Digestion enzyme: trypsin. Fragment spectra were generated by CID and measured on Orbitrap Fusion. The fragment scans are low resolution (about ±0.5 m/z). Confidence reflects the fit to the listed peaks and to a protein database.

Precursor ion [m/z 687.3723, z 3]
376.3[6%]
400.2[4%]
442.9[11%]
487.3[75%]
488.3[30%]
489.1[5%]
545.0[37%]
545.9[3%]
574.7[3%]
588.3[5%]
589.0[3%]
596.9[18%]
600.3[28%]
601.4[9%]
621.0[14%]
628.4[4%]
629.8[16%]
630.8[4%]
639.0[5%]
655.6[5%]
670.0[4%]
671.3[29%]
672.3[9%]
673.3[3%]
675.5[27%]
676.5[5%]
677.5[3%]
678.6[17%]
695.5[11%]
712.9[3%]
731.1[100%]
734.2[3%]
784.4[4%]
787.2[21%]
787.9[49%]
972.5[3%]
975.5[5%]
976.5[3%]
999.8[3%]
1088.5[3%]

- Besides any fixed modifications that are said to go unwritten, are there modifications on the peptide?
  Yes, the peptide carries a TMT 6/10/11-plex tag on the N-terminus and carbamidomethylation on C6.

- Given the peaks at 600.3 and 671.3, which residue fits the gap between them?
  The spacing comes out at 71.0. That corresponds to alanine (A), residue mass 71.0.

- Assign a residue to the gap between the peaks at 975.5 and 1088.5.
  The residue mass of leucine or isoleucine (L/I) is 113.1, which matches the gap of 113.0.

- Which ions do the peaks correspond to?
  600.3 y5+, 671.3 y6+, 784.4 y7+, 972.5 y9+, 400.2 b2+, 975.5 b7+, 1088.5 b8+, 545.0 b8++, 588.3 b9++, 639.0 b10++, 695.5 b11++, 731.1 b12++, 629.8 b10-H2O++, 487.3 y4+ or b3+, 787.2 y14++ or b13++, 601.4 y5+ isotope, 672.3 y6+ isotope, 976.5 b7+ isotope

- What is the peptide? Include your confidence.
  {"(tmt)-AVSQEC(cam)ALSTLALPTNR": "99%"}

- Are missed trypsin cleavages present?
  No missed sites.